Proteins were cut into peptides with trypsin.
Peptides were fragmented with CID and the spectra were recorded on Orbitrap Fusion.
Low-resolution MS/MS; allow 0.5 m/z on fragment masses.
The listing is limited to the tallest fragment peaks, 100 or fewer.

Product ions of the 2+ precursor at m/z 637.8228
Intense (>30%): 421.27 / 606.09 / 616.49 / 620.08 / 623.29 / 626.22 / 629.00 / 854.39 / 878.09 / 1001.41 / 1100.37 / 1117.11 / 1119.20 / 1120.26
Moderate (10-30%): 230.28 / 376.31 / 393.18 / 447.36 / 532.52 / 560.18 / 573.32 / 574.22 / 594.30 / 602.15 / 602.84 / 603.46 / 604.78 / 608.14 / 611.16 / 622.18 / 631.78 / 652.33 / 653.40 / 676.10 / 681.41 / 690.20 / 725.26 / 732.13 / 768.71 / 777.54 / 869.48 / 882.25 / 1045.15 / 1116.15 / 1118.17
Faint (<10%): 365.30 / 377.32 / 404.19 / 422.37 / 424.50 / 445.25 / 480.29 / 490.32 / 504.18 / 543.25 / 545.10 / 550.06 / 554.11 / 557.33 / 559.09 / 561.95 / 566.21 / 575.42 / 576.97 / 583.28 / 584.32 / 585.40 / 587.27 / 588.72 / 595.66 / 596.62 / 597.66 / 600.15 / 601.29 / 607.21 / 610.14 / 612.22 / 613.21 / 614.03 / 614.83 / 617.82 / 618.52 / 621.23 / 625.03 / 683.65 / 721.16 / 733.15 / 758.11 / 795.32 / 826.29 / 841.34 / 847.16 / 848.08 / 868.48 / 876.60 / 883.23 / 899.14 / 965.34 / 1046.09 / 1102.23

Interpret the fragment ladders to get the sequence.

Neutral mass 1273.631 Da (precursor m/z 637.8228, 2+).

Here is the y series, read from the C-terminus and starting from water plus a proton (19.018):
y? 421.27: +402.25 = a gap, left open
y? 681.41: +260.14 = perhaps E + M, or F + L/I, or L/I + M(+15.99), or P + Y (order unknown)
y? 795.32: +113.91 = N
y? 882.25: +86.93 = S
Step from the last y ion to MH+: 392.39 = Y with the terminal +229.16

b-ion series, N-terminus onward, starting at 1.007 (a proton):
b1 393.18: +392.17 = Y with the terminal +229.16
b2 480.29: +87.11 = S
b3 594.30: +114.01 = N
b4 725.26: +130.96 = M
b5 854.39: +129.13 = E
b6 1001.41: +147.02 = F
b7 1100.37: +98.96 = V
Subtract the last b ion from the whole peptide (MH+, less water): 156.26 = R

The peptide matched here is [+229.1629]-YSNMEFVR; its mass is calculated as 1273.633 Da.

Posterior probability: 99%
Peaks accounted for: {"a1": 365.30, "b1": 393.18, "y3-NH3": 404.19, "y3": 421.27, "y3 isotope": 422.37, "b2": 480.29, "a3": 566.21, "b3": 594.30, "precursor-H2O²⁺": 629.00, "y5": 681.41, "b4": 725.26, "y6": 795.32, "b5": 854.39, "y7": 882.25, "y7 isotope": 883.23, "b6": 1001.41, "b7": 1100.37}